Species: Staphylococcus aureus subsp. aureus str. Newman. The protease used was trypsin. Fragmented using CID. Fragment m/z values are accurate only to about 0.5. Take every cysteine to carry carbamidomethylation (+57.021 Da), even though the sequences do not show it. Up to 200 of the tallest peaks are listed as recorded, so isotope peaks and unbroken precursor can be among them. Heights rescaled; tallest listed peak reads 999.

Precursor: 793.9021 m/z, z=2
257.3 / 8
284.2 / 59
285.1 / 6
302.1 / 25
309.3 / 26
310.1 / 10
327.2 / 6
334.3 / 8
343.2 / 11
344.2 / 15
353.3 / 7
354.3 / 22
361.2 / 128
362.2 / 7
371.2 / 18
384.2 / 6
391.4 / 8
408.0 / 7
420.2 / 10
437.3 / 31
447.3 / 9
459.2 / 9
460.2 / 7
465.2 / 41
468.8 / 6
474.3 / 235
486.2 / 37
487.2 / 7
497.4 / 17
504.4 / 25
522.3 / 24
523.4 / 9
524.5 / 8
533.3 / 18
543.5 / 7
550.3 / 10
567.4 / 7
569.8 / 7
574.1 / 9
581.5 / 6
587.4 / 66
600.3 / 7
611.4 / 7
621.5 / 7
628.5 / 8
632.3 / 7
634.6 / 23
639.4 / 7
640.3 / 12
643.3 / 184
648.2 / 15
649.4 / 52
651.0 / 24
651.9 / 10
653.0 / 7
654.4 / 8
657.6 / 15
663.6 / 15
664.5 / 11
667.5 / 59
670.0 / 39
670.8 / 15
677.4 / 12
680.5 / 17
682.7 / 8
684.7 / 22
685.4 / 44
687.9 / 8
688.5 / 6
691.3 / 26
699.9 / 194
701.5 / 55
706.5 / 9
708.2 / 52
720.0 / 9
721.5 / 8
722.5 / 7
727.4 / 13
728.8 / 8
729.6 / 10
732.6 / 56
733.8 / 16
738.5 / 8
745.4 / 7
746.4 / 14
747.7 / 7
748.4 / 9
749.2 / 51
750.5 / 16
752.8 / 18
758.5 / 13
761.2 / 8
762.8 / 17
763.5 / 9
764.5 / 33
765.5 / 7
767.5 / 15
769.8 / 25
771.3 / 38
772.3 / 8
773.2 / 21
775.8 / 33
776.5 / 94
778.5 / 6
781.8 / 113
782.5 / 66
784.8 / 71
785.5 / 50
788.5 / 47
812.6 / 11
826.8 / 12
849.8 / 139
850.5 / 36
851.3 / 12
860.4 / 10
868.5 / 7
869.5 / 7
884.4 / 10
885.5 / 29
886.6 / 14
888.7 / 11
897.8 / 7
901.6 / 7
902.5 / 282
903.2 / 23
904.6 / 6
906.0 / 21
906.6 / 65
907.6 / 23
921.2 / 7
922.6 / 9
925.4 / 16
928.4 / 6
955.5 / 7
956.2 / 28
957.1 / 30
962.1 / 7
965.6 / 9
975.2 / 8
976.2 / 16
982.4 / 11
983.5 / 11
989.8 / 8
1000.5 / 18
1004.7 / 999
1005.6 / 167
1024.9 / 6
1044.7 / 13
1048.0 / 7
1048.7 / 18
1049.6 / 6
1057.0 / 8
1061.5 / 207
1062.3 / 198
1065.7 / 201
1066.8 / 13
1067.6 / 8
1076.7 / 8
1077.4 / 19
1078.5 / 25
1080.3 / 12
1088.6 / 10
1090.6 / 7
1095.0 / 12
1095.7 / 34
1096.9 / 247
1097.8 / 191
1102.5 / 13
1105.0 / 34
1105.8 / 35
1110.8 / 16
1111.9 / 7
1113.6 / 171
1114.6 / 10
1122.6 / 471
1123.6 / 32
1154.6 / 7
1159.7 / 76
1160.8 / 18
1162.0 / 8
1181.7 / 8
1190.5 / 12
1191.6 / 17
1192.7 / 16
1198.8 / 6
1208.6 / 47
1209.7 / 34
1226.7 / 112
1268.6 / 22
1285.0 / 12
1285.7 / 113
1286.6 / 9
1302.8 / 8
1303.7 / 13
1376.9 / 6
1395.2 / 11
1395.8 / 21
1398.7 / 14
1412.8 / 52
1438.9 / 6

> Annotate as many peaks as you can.
mz,ion
1122.6,y9+
902.5,y7+
474.3,y3+
1065.7,y8+
699.9,y11++
643.3,y10++
1113.6,b10+
361.2,y2+
1285.7,y10+
1226.7,b11+
587.4,y4+
284.2,b3-H2O+
667.5,b6-H2O+
701.5,y5+
1412.8,b12+
788.5,y6+
1208.6,b11-H2O+
685.4,b6+
465.2,b4+
1123.6,y9+ isotope
437.3,a4+
885.5,y7-NH3+
302.1,b3+
504.4,b5-H2O+
522.3,b5+
1268.6,y10-NH3+
886.6,y7-NH3+ isotope
1066.8,y8+ isotope
1114.6,b10+ isotope
1286.6,y10+ isotope
523.4,b5+ isotope
362.2,y2+ isotope

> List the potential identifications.
* STLYGYNSNIIWR [0.99]

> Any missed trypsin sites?
No missed cleavages.

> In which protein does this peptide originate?
Clumping factor A (clfA, Q53653), residues 507 to 519.

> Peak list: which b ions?
b3, b4, b5, b6, b10, b11 and b12.